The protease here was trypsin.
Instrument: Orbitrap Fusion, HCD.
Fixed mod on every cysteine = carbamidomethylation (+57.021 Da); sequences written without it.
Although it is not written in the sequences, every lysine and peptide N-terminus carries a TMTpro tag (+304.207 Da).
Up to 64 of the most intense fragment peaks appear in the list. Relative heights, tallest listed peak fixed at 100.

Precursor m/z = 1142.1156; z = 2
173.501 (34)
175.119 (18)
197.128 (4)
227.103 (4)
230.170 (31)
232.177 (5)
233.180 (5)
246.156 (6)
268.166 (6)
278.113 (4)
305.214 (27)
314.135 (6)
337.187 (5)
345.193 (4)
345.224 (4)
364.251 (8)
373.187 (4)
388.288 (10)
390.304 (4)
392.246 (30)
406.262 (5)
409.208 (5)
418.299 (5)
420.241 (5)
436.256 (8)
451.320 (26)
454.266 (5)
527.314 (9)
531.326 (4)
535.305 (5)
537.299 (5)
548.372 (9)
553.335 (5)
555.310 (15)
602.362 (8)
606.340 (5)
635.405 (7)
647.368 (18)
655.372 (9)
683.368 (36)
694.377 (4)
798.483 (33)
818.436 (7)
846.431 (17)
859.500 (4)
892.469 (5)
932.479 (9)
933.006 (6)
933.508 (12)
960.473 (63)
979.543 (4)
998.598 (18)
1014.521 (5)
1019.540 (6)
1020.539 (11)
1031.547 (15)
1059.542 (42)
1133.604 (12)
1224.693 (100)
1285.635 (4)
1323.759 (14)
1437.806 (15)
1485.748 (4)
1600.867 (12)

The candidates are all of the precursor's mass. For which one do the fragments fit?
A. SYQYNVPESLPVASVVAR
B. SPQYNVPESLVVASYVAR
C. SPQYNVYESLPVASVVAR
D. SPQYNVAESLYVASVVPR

(A)
Number of matched b and y ions: 19 for A, 4 for B, 10 for C and 2 for D.

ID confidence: confident, 99%
Fragment assignments:
* 175.119 = y1+
* 246.156 = y2+
* 345.224 = y3+
* 531.326 = y5+
* 602.362 = y6+
* 798.483 = y8+
* 998.598 = y10+
* 1224.693 = y12+
* 1323.759 = y13+
* 1437.806 = y14+
* 1600.867 = y15+
* 392.246 = b1+
* 555.310 = b2+
* 683.368 = b3+
* 846.431 = b4+
* 960.473 = b5+
* 1059.542 = b6+
* 1285.635 = b8+
* 1485.748 = b10+
* 537.299 = b2-H2O+
* 364.251 = a1+
* 527.314 = a2+
* 655.372 = a3+
* 818.436 = a4+
* 932.479 = a5+
* 1031.547 = a6+
* 1133.604 = p-NH3++
* 197.128 = int. VP
* 227.103 = int. PE
* 268.166 = int. PVA
* 278.113 = int. YN
* 314.135 = int. PES
* 454.266 = int. PVASV
* 553.335 = int. PVASVV
* 305.214 = cleaved tag